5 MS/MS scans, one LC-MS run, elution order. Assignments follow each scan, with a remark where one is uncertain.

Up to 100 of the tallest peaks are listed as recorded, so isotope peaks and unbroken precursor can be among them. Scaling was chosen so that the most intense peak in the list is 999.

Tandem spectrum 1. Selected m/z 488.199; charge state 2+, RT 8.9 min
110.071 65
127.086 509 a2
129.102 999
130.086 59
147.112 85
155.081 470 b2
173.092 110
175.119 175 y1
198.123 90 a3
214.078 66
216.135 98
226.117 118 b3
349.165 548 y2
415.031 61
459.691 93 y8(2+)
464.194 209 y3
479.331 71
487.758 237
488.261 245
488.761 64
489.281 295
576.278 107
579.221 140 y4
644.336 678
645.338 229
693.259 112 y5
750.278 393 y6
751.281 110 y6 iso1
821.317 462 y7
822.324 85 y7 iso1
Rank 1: GPAGNN[+0.9840]DC[+71.0371]R
Est. probability: 0.90
Species: Homo sapiens

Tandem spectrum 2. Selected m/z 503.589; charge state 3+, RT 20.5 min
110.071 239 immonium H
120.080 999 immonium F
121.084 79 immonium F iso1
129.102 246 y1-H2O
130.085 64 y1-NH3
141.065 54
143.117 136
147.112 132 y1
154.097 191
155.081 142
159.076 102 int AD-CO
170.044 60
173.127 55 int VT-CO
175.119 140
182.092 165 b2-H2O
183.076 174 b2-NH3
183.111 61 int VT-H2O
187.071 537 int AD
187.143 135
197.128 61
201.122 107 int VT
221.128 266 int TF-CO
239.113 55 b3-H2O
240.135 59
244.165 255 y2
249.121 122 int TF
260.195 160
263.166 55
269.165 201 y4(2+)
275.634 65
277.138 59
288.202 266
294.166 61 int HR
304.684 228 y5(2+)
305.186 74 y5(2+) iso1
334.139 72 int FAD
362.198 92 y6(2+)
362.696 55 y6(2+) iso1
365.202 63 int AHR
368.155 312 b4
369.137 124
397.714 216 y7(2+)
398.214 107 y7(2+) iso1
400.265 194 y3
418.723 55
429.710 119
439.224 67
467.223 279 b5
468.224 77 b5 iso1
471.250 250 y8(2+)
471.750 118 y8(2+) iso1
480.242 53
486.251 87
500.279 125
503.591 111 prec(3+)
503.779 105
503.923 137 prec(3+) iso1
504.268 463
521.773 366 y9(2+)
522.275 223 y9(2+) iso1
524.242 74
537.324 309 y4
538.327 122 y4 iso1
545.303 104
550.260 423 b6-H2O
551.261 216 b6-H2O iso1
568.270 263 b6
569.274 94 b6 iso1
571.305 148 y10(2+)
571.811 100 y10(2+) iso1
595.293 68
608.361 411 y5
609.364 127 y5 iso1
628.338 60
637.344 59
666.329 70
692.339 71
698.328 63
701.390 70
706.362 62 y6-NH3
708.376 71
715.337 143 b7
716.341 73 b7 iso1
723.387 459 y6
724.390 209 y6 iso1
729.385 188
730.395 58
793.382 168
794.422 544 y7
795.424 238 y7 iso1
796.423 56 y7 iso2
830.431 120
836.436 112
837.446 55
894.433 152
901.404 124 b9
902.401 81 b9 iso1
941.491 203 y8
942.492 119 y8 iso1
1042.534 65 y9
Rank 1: QAGE[Dehydrated]VTFADAHRPK
Est. probability: 0.80

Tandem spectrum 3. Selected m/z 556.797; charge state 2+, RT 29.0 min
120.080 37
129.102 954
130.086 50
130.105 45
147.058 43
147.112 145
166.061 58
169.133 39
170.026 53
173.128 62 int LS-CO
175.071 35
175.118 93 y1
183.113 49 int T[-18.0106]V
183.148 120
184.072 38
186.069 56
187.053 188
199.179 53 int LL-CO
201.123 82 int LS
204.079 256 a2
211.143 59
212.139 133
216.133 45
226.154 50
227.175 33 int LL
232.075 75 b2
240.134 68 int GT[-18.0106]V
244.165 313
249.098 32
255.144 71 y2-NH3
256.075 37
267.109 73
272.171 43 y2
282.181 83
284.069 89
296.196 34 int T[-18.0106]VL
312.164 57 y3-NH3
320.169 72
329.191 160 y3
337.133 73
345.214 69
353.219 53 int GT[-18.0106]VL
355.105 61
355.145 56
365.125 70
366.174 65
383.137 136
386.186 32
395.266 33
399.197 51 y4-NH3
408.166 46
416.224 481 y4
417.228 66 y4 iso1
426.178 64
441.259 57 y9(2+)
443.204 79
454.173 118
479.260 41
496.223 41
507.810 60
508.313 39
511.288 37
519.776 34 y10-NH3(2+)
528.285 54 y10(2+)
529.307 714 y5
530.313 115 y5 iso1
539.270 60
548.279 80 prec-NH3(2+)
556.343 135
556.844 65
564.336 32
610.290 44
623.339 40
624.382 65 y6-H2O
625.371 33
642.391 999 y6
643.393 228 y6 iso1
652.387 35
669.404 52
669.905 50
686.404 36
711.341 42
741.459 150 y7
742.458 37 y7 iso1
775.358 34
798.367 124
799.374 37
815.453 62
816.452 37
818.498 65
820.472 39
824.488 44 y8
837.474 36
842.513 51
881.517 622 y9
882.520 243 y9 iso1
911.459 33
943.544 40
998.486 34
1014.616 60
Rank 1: GC[+71.0371]GT[-18.0106]VLLSGPR
Est. probability: 0.40

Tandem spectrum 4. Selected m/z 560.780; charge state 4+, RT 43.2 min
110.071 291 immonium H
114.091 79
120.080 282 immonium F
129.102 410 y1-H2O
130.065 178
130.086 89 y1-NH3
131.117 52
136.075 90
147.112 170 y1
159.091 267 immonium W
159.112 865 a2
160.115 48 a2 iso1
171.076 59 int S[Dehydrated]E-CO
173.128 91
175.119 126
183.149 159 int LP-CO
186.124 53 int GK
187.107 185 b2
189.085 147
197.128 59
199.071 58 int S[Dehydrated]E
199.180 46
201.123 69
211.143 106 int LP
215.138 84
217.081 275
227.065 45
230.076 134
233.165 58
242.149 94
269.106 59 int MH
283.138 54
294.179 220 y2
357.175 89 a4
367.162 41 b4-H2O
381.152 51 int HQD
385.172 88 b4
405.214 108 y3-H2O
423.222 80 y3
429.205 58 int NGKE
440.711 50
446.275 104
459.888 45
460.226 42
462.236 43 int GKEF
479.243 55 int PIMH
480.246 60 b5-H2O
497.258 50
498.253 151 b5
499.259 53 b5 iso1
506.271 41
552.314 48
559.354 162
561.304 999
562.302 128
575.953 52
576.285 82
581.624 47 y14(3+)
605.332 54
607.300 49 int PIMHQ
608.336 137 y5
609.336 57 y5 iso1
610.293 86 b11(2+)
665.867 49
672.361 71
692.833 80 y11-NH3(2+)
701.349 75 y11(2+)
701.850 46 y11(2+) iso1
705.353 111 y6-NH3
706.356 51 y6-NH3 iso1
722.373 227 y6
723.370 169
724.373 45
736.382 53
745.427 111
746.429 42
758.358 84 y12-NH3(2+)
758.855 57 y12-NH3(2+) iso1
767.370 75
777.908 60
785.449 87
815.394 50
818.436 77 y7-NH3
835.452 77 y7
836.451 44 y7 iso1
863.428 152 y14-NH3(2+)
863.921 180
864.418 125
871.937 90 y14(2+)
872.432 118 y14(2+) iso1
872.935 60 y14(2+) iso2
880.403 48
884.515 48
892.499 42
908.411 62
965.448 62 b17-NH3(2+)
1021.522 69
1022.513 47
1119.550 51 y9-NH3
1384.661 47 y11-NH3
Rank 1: SVS[Dehydrated]ELPIMHQDWLNGKEFK
Est. probability: 0.50
Runners-up: SVSE[Dehydrated]LPIMHQDWLNGKEFK [0.40]
Too few site-determining ions to place the modification firmly.

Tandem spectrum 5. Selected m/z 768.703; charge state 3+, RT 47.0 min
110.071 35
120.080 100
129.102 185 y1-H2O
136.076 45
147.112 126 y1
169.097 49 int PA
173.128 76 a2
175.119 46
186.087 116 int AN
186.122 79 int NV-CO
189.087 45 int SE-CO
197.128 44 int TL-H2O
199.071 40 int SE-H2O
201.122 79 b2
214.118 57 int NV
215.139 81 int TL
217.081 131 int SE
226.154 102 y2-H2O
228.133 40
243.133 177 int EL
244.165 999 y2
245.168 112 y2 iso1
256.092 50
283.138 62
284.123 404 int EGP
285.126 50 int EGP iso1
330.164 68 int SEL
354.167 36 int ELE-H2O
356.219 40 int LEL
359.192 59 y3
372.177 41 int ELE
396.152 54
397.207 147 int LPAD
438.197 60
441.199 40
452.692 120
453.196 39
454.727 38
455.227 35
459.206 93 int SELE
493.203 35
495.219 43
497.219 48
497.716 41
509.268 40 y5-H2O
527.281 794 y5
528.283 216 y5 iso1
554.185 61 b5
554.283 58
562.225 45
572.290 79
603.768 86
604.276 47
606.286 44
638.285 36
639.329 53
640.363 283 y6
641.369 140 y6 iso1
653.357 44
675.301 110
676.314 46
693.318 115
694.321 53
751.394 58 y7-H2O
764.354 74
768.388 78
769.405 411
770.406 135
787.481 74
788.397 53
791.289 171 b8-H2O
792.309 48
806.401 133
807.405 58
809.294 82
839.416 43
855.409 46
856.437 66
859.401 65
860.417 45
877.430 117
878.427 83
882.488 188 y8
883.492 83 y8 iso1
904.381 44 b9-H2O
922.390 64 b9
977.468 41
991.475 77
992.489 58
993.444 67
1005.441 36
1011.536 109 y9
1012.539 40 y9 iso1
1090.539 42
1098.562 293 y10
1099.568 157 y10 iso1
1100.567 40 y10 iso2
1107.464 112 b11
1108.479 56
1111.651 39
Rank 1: LSS[Phospho]GEGPTLANVSELELPADPK
Est. probability: 0.85
Runners-up: LS[Phospho]SGEGPTLANVSELELPADPK [0.10]
Too few site-determining ions to place the modification firmly.
Species: Homo sapiens

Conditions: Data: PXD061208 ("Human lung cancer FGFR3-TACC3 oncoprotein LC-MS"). The analysed material came from Homo sapiens. Digest: trypsin. The fragmentation method was HCD, and the measurements were made on Orbitrap Exploris 480.